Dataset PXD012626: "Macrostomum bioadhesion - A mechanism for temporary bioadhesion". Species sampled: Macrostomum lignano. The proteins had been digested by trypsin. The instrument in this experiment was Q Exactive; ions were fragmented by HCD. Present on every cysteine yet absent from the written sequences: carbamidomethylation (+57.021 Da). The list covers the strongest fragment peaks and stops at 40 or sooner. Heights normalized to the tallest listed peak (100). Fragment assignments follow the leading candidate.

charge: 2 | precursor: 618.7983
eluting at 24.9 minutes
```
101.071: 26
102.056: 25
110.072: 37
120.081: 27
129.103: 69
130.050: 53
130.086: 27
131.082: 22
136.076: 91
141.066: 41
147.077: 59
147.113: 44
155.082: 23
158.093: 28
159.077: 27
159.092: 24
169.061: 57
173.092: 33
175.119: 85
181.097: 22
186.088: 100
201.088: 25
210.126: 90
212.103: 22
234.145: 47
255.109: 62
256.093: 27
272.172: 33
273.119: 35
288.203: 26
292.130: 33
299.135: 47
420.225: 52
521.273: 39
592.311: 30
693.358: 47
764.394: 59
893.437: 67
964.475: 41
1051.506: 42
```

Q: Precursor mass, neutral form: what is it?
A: 1235.582 Da, the result of (m/z minus 1.00728) times 2.

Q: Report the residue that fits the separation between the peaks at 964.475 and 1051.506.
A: The match is serine (S): gap 87.031, residue mass 87.032.

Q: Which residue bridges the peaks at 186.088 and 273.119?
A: The observed gap, 87.031, agrees with the residue mass of serine (S), 87.032.

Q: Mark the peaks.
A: {"147.113": "y1 +K", "234.145": "y2 +S", "420.225": "y3 +W", "521.273": "y4 +T", "592.311": "y5 +A", "693.358": "y6 +T", "764.394": "y7 +A", "893.437": "y8 +E", "964.475": "y9 +A", "1051.506": "y10 +S", "186.088": "b2 +AN", "273.119": "b3 +S", "129.103": "y1-H2O", "130.086": "y1-NH3", "169.061": "b2-NH3", "255.109": "b3-H2O", "256.093": "b3-NH3", "158.093": "a2", "131.082": "internal SA-CO", "141.066": "internal SA-H2O", "155.082": "internal AT-H2O", "159.077": "internal SA", "173.092": "internal AT", "201.088": "internal AE", "102.056": "imm(E)", "159.092": "imm(W)"}

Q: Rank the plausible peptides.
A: ANSAEATATWSK (confidence 99%)

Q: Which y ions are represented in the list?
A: y1, y2, y3, y4, y5, y6, y7, y8, y9 and y10.

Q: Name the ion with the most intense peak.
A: m/z 186.088: b2, the first 2 residues (AN), charge 1+.